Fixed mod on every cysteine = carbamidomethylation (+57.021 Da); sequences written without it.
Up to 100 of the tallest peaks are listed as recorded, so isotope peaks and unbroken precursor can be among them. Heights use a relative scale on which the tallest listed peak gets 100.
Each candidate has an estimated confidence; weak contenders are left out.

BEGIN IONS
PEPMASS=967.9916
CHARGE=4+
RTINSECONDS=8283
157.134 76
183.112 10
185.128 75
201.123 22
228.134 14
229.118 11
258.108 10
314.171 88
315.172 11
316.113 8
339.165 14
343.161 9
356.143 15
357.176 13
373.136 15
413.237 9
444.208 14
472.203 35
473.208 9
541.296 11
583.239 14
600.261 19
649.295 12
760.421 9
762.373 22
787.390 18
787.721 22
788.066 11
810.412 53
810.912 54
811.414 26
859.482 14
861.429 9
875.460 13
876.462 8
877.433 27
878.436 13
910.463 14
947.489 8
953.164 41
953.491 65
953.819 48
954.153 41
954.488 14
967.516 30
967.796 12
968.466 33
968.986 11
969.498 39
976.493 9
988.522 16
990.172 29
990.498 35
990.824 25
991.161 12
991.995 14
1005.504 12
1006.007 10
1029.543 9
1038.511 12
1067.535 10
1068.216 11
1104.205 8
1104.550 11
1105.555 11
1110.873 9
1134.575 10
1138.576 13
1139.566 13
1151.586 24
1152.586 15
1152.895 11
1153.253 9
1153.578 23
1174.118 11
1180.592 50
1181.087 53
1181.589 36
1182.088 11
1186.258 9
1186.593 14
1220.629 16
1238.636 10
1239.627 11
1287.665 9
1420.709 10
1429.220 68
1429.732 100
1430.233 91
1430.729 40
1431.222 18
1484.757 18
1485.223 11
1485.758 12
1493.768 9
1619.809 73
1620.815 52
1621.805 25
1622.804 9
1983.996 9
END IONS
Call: AIEVGAEDVQPGEEVHIIYTVPEELYEVKENLEK (prob. 0.99)
Modifications: none; Elemental formula: C173H270N40O60; Theoretical neutral mass: 3867.9306 Da; Protein: Probable transcriptional regulatory protein aq_1575 (aq_1575, O67517); Protein's organism: Aquifex aeolicus; Measured neutral mass: 3867.937 Da; Stretches of unproven order: A1-I2, G5-A6, E7-Q10, P11-E13, E14-I18, T20-V21, E24-L25, K29-K34
Fragment matches: 157.13 a_2+, 183.11 int. TV-H2O, 185.13 b_2+, 201.12 int. TV, 228.13 int. VQ, 229.12 int. EV, 258.11 int. GAE, 314.17 b_3+, 315.17 b_3+ isotope, 316.11 int. AED, 339.17 int. ENL-H2O, 343.16 int. DVQ, 356.14 int. PEE, 357.18 int. ENL, 373.14 int. GAED, 413.24 b_4+, 472.20 int. EDVQ, 473.21 int. EDVQ isotope, 541.30 b_6+, 649.30 int. PGEEVH, 760.42 y_6+, 810.41 y_13++, 810.91 y_13++ isotope, 811.41 y_13++ 2nd isotope, 859.48 y_7+, 910.46 y_15++, 953.16 y_24+++, 953.49 y_24+++ isotope, 953.82 y_24+++ 2nd isotope, 954.15 y_24+++ 3rd isotope, 988.52 y_8+, 992.00 y_16++, 1067.54 b_20-NH3++, 1134.58 y_9-NH3+, 1151.59 y_9+, 1152.59 y_9+ isotope, 1152.90 y_30+++, 1174.12 b_22++, 1238.64 b_23++, 1287.67 y_21++, 1420.71 y_24-NH3++, 1429.22 y_24++, 1429.73 y_24++ isotope, 1430.23 y_24++ 2nd isotope, 1430.73 y_24++ 3rd isotope, 1484.76 y_25-NH3++, 1619.81 y_13+, 1620.82 y_13+ isotope

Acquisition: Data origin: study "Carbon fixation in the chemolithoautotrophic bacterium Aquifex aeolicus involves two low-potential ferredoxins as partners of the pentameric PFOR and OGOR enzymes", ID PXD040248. Source organism: Aquifex aeolicus. Digestion of the proteins employed trypsin. Measured on Q Exactive (HCD).